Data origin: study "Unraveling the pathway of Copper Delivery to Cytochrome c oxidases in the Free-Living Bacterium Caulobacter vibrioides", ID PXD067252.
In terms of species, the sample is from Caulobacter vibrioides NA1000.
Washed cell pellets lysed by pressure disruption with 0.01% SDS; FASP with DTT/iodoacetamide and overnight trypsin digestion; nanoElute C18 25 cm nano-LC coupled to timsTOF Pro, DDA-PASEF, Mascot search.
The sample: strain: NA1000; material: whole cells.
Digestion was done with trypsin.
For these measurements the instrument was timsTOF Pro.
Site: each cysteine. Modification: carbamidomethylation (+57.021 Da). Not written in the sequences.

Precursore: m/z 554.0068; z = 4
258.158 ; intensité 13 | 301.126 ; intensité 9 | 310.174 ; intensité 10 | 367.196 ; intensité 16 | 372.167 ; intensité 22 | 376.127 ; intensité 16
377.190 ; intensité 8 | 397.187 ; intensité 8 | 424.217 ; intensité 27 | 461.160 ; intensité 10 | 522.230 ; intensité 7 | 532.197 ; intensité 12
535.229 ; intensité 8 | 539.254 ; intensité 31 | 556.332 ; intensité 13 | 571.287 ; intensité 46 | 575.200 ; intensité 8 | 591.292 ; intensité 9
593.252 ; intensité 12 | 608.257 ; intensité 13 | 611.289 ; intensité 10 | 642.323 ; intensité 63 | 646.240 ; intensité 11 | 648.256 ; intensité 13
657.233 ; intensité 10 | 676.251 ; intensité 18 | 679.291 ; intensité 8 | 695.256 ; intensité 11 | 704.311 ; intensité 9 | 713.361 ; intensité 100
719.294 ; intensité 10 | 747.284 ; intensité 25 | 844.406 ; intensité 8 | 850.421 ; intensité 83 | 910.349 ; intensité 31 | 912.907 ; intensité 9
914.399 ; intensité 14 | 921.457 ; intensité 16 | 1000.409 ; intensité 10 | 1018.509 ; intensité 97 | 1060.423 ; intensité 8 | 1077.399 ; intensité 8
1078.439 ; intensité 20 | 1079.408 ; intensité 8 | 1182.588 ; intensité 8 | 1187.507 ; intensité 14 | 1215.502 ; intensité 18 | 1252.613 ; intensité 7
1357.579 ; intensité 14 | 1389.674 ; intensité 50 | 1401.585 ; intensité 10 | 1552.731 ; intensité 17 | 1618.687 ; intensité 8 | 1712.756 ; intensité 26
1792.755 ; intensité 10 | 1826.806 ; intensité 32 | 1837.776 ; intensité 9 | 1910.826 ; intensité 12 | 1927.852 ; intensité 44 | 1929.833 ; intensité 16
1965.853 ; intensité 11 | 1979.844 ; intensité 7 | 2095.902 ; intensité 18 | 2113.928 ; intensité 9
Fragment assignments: 713.361 (y7) | 1018.509 (y10) | 850.421 (y8) | 642.323 (y6) | 1389.674 (y13) | 571.287 (y5) | 1927.852 (y17) | 1826.806 (y16) | 424.217 (y4) | 1712.756 (y15) | 372.167 (YHA internal) | 2095.902 (y18-H2O) | 1552.731 (y14) | 921.457 (y9) | 376.127 (TNC internal) | 367.196 (y3) | 258.158 (a2) | 1910.826 (y17-NH3) | 532.197 (CYHA internal) | 461.160 (CYH internal) | 310.174 (y2) | 2113.928 (y18) | 591.292 (y11(2+)) | 575.200 (NCYH internal) | 377.190 (PAHA internal) | 535.229 (YHAY internal) | 1252.613 (y12)
Interpretation: VWTNCYHAYPAHAAFGGYK
Assignment confidence: 99%
Modifications: only the fixed ones
Calculated mass: 2211.9949 Da
Precursor mass error: +1.5 ppm
Taxon: Caulobacter vibrioides
Precursor neutral mass: 2211.998 Da
Order not shown by the fragments: Y18-K19